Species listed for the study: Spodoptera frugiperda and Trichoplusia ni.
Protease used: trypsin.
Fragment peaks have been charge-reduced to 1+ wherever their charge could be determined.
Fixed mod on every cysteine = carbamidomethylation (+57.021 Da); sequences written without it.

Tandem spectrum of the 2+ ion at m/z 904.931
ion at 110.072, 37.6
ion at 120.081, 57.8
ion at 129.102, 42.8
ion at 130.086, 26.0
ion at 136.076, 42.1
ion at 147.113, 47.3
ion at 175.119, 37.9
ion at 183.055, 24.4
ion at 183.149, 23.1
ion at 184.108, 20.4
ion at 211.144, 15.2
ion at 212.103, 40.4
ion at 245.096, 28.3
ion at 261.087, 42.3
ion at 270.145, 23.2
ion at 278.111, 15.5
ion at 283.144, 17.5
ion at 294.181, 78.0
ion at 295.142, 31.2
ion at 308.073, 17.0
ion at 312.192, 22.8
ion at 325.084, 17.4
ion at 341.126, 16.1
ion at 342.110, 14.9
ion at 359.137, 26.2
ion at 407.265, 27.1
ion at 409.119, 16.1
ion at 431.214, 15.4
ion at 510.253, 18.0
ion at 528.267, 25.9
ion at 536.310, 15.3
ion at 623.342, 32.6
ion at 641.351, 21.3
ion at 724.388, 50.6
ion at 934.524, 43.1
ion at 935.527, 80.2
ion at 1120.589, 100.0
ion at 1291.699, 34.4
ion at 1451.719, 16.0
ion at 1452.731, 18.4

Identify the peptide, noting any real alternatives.
NPM[+15.9949]CGIGEPITSELFK, 99%

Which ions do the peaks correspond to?
120.081: immonium F
129.102: y1-H2O
130.086: y1-NH3
147.113: y1
183.149: internal PI-CO
184.108: a2
211.144: internal PI
212.103: b2
245.096: internal PM[+15.9949]
294.181: y2
295.142: b3-CH4SO
308.073: internal M[+15.9949]C
312.192: internal PIT
341.126: b3-H2O
342.110: b3-NH3
359.137: b3
407.265: y3
431.214: internal ITSE
528.267: internal PITSE
536.310: y4
623.342: y5
641.351: internal PITSEL
724.388: y6
934.524: y8
1120.589: y10

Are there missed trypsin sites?
No, none.

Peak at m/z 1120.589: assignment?
Assignment for m/z 1120.589: y10, i.e. the last 10 residues (GEPITSELFK), charge 1+.

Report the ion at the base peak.
The peak at m/z 1120.589 is assigned to y10, which represents the last 10 residues (GEPITSELFK), charge 1+.